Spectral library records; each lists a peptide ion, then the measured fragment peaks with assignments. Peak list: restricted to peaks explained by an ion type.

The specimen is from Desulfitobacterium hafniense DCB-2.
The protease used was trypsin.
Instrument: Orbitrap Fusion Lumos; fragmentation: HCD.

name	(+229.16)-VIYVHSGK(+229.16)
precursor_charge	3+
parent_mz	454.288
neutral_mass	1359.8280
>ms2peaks
(110.072, 79) = imm. H|(136.077, 21) = imm. Y|(197.105, 1) = HS-CO internal|(225.101, 5) = HS internal|(230.173, 100) = whole tag|(237.137, 2) = VH internal|(249.162, 2) = IY-CO internal|(277.158, 1) = IY internal|(301.247, 19) = a1|(320.196, 9) = y4-H2O^2|
(329.201, 5) = y4^2|(329.242, 47) = b1|(376.280, 15) = y1|(414.332, 9) = a2|(433.302, 29) = y2|(442.328, 76) = b2|(493.290, 1) = b7^2|(502.324, 4) = y3-H2O|(516.809, 1) = y7^2|(520.335, 68) = y3|
(577.397, 16) = a3|(605.393, 78) = b3|(639.385, 4) = y4-H2O|(657.395, 13) = y4|(676.467, 7) = a4|(704.462, 22) = b4|(756.464, 1) = y5
//
Est. probability: 0.99

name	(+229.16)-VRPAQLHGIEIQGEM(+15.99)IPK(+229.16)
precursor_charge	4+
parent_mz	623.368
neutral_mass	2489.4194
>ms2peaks
(101.072, 2) = imm. Q|(102.056, 2) = imm. E|(110.072, 19) = imm. H|(186.089, 2) = QG internal|(187.073, 3) = GE internal|(195.089, 3) = HG internal|(230.172, 16) = whole tag|(237.170, 8) = y2^2|(259.077, 2) = EM(+15.99)-H2O internal|(277.088, 3) = EM(+15.99) internal|
(301.246, 2) = a1|(315.133, 2) = QGE internal|(316.099, 3) = GEM(+15.99)-H2O internal|(329.242, 2) = b1|(334.110, 4) = GEM(+15.99) internal|(344.552, 3) = b7^3|(363.559, 5) = b8^3|(376.279, 23) = y1|(391.251, 3) = b5^2|(401.254, 2) = b9^3|
(437.218, 2) = HGIE internal|(444.269, 13) = b10^3|(447.794, 6) = b6^2|(473.333, 100) = y2|(481.965, 2) = b11^3|(485.344, 2) = b2|(516.324, 16) = b7^2|(536.322, 2) = b8-NH3^2|(543.658, 2) = b13^3|(544.835, 45) = b8^2|
(586.418, 4) = y3|(601.378, 18) = b9^2|(657.388, 3) = b10-NH3^2|(665.899, 54) = b10^2|(669.456, 2) = y4-CH4SO|(713.442, 2) = b11-H2O^2|(722.443, 8) = b11^2|(722.943, 10) = b11^2 iso1|(753.500, 2) = a5|(764.468, 3) = b5-NH3|
(781.495, 5) = b5|(786.471, 4) = b12^2|(786.973, 5) = b12^2 iso1|(814.983, 4) = b13^2|(855.522, 2) = y6-CH4SO|(866.585, 10) = a6|(877.553, 2) = b6-NH3|(879.503, 4) = b14^2|(880.005, 6) = b14^2 iso1|(894.580, 7) = b6|
(1003.645, 2) = a7|(1031.640, 3) = b7|(1330.789, 2) = b10
//
Est. probability: 0.99

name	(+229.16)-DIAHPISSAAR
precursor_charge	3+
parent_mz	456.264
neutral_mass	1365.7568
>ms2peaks
(110.073, 92) = imm. H|(112.088, 2) = imm. R-NH3|(158.094, 9) = y1-NH3|(159.078, 2) = SA internal|(175.121, 22) = y1|(181.111, 3) = AH-CO internal|(183.151, 42) = PI-CO internal|(201.126, 2) = IS internal|(209.106, 6) = AH internal|(211.147, 8) = PI internal|
(228.101, 9) = SSA-H2O internal|(229.132, 11) = y2-NH3|(230.116, 1) = SAA internal|(230.173, 10) = whole tag|(235.122, 2) = HP internal|(246.111, 5) = SSA internal|(246.159, 2) = y2|(298.180, 4) = PIS internal|(300.170, 6) = y3-NH3|(317.149, 4) = SSAA internal|
(317.197, 3) = y3|(333.697, 6) = b4^2|(345.201, 58) = b1|(351.205, 2) = y7^2|(385.213, 2) = PISS internal|(387.203, 2) = y4-NH3|(404.230, 9) = y4|(430.292, 28) = a2|(458.287, 68) = b2|(473.252, 4) = y5-H2O|
(474.236, 5) = y5-NH3|(491.263, 77) = y5|(501.330, 19) = a3|(529.325, 100) = b3|(586.337, 3) = y6-H2O|(604.348, 37) = y6|(638.390, 16) = a4|(666.385, 15) = b4|(683.391, 4) = y7-H2O|(684.378, 2) = y7-NH3|
(701.402, 36) = y7
//
Est. probability: 0.99

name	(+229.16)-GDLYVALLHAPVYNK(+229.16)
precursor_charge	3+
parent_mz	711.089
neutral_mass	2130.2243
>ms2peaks
(110.072, 80) = imm. H|(136.077, 9) = imm. Y|(169.135, 13) = PV-CO internal|(181.110, 10) = HA-CO internal|(197.130, 5) = PV internal|(209.105, 16) = HA internal|(223.157, 6) = LH-CO internal|(230.172, 32) = whole tag|(251.153, 6) = LH internal|(322.190, 7) = LHA internal|
(376.280, 11) = y1|(402.223, 12) = b2|(490.324, 19) = y2|(515.308, 16) = b3|(650.377, 7) = a4|(653.388, 36) = y3|(678.373, 63) = b4|(749.445, 11) = a5|(752.457, 16) = y4|(777.442, 65) = b5|
(848.480, 100) = b6|(849.509, 82) = y5|(920.549, 33) = y6|(933.569, 7) = a7|(961.565, 85) = b7|(1074.649, 44) = b8
//
Est. probability: 0.99